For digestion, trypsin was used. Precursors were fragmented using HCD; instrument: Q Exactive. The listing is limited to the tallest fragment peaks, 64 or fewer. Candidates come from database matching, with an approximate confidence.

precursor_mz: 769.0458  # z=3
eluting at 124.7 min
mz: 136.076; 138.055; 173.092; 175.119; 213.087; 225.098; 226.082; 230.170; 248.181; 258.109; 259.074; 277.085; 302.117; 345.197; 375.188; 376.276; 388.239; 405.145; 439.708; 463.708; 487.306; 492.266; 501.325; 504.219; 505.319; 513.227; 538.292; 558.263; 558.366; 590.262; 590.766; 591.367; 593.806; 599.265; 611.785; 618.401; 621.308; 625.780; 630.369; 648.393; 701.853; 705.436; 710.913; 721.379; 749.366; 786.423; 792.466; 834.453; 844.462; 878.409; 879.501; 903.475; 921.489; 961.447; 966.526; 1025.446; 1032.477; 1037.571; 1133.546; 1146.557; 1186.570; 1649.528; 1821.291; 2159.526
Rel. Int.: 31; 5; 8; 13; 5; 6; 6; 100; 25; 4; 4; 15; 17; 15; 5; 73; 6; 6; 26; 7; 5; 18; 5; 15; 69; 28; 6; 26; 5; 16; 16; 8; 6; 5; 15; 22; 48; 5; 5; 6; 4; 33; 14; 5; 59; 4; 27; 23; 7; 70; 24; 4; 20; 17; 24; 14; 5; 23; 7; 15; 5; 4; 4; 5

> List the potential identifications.
(+229.16)-DFEQEM(+15.99)ATAASSSSLEK(+229.16)
Probability correct: 99%
Close rivals: none

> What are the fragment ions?
173.092 is internal AT, 230.170 is whole tag, 258.109 is internal EQ, 259.074 is internal EM(+15.99)-H2O, 277.085 is internal EM(+15.99), 345.197 is b1, 375.188 is internal SSSL, 376.276 is y1, 405.145 is internal QEM(+15.99), 487.306 is y2-H2O, 492.266 is b2, 505.319 is y2, 618.401 is y3, 621.308 is b3, 705.436 is y4, 749.366 is b4, 792.466 is y5, 878.409 is b5, 879.501 is y6, 961.447 is b6-CH4SO, 966.526 is y7, 1025.446 is b6, 1032.477 is b7-CH4SO, 1037.571 is y8